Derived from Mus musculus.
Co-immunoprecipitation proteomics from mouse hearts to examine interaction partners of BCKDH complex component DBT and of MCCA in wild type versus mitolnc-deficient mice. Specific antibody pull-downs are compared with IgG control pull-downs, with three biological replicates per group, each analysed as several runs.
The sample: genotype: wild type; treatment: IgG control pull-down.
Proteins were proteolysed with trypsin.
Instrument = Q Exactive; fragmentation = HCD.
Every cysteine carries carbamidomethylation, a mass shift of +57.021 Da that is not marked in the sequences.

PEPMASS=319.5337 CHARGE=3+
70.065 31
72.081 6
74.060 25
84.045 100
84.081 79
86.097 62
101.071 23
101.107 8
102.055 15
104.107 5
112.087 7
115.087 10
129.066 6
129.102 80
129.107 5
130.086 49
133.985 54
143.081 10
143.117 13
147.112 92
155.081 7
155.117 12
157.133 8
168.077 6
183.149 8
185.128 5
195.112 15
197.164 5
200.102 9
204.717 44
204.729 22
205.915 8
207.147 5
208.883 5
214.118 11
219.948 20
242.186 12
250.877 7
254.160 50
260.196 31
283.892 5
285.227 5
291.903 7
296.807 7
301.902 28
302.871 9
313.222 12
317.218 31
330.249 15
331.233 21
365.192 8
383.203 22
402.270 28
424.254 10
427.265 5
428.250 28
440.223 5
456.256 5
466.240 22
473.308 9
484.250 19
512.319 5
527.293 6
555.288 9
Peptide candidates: {"KIAQAQGLK": 0.99}
Cleavages seen: 6 of 8 | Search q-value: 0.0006 | Protein's organism: Mus musculus | Order not shown by the fragments: K1-I2, Q4-A5
What each peak is: y1 (147.112); y1^2+ (74.060); y2 (260.196); y3 (317.218); b2 (242.186); b3 (313.222); b5 (512.319); y1-H2O (129.102); y1-NH3 (130.086); y4-H2O (427.265); y4-NH3 (428.250); b4-NH3 (424.254); a1 (101.107); a3 (285.227); immonium Q-NH3 (84.045); immonium K-NH3 (84.081); immonium L/I (86.097); immonium Q (101.071)
Probable co-eluting peptide: RPETAAALK (3+), giving b2 (254.160); y3 (331.233); b3 (383.203); y4 (402.270); y5 (473.308); b4 (484.250); b5 (555.288)